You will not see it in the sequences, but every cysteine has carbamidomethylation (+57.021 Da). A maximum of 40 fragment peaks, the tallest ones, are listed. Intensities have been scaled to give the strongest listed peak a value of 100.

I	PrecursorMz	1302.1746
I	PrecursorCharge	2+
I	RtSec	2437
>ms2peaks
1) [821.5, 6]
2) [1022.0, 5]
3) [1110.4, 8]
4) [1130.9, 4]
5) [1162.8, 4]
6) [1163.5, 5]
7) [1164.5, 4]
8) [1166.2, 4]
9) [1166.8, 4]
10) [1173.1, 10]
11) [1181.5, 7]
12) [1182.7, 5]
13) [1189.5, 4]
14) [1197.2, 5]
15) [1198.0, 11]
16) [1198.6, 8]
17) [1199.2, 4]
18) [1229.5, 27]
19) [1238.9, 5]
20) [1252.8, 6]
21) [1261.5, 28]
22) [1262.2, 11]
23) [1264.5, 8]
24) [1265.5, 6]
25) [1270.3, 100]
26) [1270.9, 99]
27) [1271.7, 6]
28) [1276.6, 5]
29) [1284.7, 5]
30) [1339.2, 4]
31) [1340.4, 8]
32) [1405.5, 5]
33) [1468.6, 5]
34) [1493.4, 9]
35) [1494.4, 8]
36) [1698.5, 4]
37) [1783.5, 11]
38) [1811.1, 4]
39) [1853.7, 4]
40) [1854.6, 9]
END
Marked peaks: 821.5 [b_9], 1110.4 [y_9], 1163.5 [y_10-18], 1181.5 [y_10], 1182.7 [y_10 M+1], 1198.0 [y_23(2+)], 1229.5 [b_24(2+)], 1264.5 [b_13], 1265.5 [b_13 M+1], 1405.5 [b_15-17], 1468.6 [y_13], 1493.4 [b_16], 1494.4 [b_16 M+1], 1853.7 [y_17]
Leading candidate: AHASNVGIASNLESAAGFLM(+15.99)EKEIK
Estimated probability: 99%
Competing matches: none
Modifications: oxidation on M20
Calculated monoisotopic mass: 2602.3061 Da
Precursor error: +11.0 ppm
Cleavages seen: 8 of 24
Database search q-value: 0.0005
Protein match: Phosphoglycerate kinase (pgk, A0A2T5IN96)
Order taken from the database: A1-H2, A3-I8, S10-L12, S14-A15, G17-I24

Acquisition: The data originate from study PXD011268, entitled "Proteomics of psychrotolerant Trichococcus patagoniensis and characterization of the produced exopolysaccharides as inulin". The sample was prepared from Trichococcus patagoniensis. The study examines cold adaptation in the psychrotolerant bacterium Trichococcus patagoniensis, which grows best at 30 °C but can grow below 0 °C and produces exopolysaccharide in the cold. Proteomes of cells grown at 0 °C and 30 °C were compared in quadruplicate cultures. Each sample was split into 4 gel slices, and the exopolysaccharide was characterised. Conditions of this sample: strain: DSM 18806T; material: cells; treatment: growth at 0 °C; extract: French press lysate, in-gel tryptic digest; fraction: gel slice c. Digested with trypsin. The instrument was LTQ Orbitrap, and the fragmentation method was CID. MS2 resolution: low (0.5 m/z tolerance).